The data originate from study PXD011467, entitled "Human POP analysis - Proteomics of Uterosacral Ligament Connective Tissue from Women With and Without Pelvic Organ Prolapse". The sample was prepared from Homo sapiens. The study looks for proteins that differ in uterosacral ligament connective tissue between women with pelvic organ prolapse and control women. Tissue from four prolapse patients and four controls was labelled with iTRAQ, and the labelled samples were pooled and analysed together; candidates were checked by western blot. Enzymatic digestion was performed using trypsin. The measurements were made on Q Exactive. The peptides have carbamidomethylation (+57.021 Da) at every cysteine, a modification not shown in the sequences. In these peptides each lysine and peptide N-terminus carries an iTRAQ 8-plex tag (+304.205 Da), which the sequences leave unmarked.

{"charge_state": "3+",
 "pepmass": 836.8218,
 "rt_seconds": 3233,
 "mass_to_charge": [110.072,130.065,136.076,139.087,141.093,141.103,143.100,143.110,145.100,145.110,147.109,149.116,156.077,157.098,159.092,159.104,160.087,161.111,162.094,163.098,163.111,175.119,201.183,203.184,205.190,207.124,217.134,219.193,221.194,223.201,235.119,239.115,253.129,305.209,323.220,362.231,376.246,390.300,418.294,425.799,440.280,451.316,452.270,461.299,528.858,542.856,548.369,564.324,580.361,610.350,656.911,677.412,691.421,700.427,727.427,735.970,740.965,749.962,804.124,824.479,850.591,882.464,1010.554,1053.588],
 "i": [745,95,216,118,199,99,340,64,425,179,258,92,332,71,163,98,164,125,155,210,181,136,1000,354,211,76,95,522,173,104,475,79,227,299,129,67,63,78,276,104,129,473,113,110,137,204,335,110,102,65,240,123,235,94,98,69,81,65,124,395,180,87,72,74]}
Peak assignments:
mz,ion
110.072,H immonium
159.092,W immonium
305.209,tag ion
390.300,a1
418.294,b1
425.799,b2^2
451.316,y1
542.856,b4^2
580.361,y2
656.911,b6^2
691.421,b7-H2O^2
700.427,b7^2
727.427,y3
749.962,b8^2
824.479,y4
850.591,b2
1010.554,y5
Top hit: IKPHIDSVWPFEK
Posterior probability: 99%
Mass error: -9.3 ppm
Protein match: Synaptic vesicle membrane protein VAT-1 homolog (VAT1, Q99536)
Location: 354-366
Species: Homo sapiens
Precursor neutral mass: 2507.444 Da